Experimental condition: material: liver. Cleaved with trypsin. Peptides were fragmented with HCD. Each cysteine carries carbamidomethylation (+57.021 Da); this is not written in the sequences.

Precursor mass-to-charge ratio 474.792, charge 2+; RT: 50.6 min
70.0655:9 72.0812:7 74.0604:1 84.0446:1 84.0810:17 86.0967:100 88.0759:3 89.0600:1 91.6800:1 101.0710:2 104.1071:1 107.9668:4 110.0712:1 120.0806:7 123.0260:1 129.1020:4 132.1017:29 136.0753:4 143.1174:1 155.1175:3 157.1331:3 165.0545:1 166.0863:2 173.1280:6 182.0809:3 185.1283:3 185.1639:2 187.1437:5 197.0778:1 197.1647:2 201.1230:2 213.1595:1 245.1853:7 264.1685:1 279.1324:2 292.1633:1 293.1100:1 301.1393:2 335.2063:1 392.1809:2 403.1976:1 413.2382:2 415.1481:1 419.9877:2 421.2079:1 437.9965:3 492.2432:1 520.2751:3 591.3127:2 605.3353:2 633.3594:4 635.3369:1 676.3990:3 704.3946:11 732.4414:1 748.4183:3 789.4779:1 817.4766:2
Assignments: 132.10 (y1 +L) | 245.19 (y2 +L) | 292.16 (b2 +KY) | 421.21 (b3 +E) | 520.28 (b4 +V) | 633.36 (b5 +L) | 704.39 (b6 +A) | 817.48 (b7 +L) | 403.20 (b3-18) | 264.17 (a2) | 676.40 (a6) | 157.13 (int. LA-28) | 185.13 (int. LA) | 185.16 (int. VL-28) | 213.16 (int. VL) | 293.11 (int. YE) | 392.18 (int. YEV) | 413.24 (int. EVLA) | 72.08 (Imm-V) | 84.04 (Imm-E-18) | 84.08 (Imm-K-17) | 86.10 (Imm-L/I) | 136.08 (Imm-Y)
Proposed peptides: {"KYEVLALL": "98%"}
Mods: none
Elemental formula: C46H77N9O12
Calculated monoisotopic mass: 947.5692 Da
Explained intensity: 71%
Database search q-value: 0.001